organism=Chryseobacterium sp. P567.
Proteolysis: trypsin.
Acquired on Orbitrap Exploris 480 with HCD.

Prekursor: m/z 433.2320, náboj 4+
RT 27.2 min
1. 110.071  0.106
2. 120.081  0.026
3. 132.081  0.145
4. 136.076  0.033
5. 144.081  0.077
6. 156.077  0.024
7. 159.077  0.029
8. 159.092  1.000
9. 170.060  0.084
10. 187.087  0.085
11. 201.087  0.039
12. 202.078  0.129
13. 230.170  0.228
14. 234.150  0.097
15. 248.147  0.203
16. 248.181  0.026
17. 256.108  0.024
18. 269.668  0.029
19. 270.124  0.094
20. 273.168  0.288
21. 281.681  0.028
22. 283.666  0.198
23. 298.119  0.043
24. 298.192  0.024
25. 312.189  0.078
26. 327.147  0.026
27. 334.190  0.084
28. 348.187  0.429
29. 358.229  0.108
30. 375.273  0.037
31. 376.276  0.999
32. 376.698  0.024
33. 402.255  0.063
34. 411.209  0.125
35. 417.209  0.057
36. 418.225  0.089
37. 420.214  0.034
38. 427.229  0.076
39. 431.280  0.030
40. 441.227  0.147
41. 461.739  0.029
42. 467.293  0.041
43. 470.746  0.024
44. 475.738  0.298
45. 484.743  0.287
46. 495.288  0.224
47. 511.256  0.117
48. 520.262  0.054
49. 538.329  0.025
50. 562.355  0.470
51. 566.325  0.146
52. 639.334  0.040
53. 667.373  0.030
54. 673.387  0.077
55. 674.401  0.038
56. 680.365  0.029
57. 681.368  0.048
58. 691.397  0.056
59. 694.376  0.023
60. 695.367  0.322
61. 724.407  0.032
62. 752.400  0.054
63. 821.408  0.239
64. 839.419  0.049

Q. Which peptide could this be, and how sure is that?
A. (+229.16)-QHAEWSAEWK(+229.16)
Est. probability: 99%
Not ruled out: none

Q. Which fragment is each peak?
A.
| m/z | ion |
|---|---|
| 110.07 | imm. H |
| 159.08 | SA internal |
| 159.09 | imm. W |
| 201.09 | AE internal |
| 230.17 | intact tag |
| 248.15 | b2++ |
| 273.17 | y2-NH3++ |
| 281.68 | y2++ |
| 283.67 | b3++ |
| 348.19 | b4++ |
| 358.23 | b1+ |
| 376.28 | y1+ |
| 441.23 | b5++ |
| 467.29 | a2+ |
| 475.74 | b6-H2O++ |
| 484.74 | b6++ |
| 495.29 | b2+ |
| 511.26 | b7-H2O++ |
| 520.26 | b7++ |
| 538.33 | a3+ |
| 562.36 | y2+ |
| 566.33 | b3+ |
| 667.37 | a4+ |
| 673.39 | y3-H2O+ |
| 691.40 | y3+ |
| 695.37 | b4+ |

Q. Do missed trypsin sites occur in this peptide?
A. None present.

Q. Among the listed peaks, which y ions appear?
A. y1, y2 and y3.